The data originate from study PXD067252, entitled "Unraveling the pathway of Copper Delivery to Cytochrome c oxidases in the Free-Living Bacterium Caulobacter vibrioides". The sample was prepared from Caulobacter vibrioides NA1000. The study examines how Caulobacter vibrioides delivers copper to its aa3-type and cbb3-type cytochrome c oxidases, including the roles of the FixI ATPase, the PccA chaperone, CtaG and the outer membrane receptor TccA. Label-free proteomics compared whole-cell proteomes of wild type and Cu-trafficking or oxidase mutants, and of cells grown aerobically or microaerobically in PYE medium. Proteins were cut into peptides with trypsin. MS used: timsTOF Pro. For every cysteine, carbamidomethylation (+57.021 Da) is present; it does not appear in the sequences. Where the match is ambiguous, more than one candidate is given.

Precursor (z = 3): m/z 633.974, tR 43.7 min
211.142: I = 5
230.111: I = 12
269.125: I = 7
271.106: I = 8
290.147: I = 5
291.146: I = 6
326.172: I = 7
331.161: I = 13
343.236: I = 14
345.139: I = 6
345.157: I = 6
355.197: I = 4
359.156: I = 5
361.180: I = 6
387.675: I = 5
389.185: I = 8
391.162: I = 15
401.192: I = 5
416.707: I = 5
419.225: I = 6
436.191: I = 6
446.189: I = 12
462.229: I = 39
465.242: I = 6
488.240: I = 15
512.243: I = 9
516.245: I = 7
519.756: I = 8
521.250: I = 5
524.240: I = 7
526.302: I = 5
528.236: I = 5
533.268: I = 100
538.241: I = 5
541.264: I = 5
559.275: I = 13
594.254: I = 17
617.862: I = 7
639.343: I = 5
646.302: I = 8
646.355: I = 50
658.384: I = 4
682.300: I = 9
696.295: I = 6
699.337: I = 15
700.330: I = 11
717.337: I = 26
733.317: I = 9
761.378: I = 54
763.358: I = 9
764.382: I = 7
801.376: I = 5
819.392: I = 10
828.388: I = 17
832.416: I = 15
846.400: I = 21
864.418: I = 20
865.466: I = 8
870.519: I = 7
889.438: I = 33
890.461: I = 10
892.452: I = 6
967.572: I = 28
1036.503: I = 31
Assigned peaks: 290.15 = y2 +DR | 361.18 = y3 +A | 462.23 = y4 +T | 533.27 = y5 +A | 646.36 = y6 +L | 761.38 = y7 +D | 832.42 = y8 +A | 416.71 = y8 2+ | 889.44 = y9 +G | 1036.50 = y10 +F | 230.11 = b2 +TQ | 331.16 = b3 +T | 446.19 = b4 +D | 559.28 = b5 +L | 646.30 = b6 +S | 717.34 = b7 +A | 864.42 = b8 +F | 516.25 = y5-NH3 | 541.26 = b5-H2O | 699.34 = b7-H2O | 846.40 = b8-H2O | 345.14 = internal QTD | 359.16 = internal ATAD | 391.16 = internal FGAD | 419.23 = internal LSAF
Best match: TQTDLSAFFGADLATADR, probability 0.99
PTMs: none
Elemental formula: C82H126N22O30
Bonds covered: 15 of 17
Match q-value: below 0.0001
Taxon: Caulobacter vibrioides
Precursor neutral mass: 1898.900 Da
Stretches of unproven order: T1-Q2, D17-R18